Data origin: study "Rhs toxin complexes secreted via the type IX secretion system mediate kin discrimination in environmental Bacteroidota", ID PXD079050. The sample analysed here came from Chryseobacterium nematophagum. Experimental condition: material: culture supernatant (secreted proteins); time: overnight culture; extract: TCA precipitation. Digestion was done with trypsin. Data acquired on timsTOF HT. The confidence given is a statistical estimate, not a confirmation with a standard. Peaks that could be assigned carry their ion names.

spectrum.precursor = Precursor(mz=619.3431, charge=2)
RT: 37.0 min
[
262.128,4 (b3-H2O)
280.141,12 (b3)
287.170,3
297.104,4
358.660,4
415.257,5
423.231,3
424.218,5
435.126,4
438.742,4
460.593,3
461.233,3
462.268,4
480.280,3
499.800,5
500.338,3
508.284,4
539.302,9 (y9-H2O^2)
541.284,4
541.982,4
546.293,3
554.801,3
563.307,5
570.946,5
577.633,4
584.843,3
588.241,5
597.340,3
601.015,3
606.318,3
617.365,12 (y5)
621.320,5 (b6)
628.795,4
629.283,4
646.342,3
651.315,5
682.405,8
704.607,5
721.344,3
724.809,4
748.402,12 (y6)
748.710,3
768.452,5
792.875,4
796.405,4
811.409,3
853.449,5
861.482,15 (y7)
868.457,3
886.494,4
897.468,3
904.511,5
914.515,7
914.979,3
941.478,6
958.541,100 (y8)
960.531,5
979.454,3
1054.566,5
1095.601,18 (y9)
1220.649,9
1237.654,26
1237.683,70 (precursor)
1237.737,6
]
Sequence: AAHPLMTLIDR
ID confidence: 99%
Competing matches: n/a
Mods: none
Calculated monoisotopic mass: 1236.6649 Da
Precursor mass error: +5.5 ppm
Bonds covered: 5 of 10
Source protein: Alpha-mannosidase (D1632_06990, A0A3M7LCE4)
Protein positions: 347-357
Measured neutral mass: 1236.672 Da
Order not fixed by the main ion series: T7-R11